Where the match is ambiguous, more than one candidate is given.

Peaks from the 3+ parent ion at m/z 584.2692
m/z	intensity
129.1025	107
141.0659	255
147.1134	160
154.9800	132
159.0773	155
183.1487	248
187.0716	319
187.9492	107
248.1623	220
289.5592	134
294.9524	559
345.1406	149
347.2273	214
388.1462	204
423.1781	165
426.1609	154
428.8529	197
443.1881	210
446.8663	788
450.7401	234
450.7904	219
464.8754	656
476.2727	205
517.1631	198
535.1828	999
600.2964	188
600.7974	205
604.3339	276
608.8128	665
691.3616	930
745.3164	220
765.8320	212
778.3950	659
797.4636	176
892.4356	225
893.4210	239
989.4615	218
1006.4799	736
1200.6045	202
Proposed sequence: ADSNM(ox)PLNNSSQEVTK (99%)
Mods: oxidation on M5 | Mass error: +1.0 ppm | Intensity explained: 58% | Bond coverage: 12 of 15 | Protein's organism: Homo sapiens
Ion assignments: y1 147.1134, y2 248.1623, y3 347.2273, y4 476.2727, y5 604.3339, y6 691.3616, y7 778.3950, y8 892.4356, y9 1006.4799, y11++ 608.8128, b2 187.0716, b4 388.1462, b5 535.1828, b7 745.3164, y1-H2O 129.1025, y9-NH3 989.4615, y11-NH3++ 600.2964, a2 159.0773, internal SQE 345.1406, y11-NH3++ isotope 600.7974

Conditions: The sample derives from Homo sapiens. Cleaved with trypsin. Fragmentation was carried out by HCD.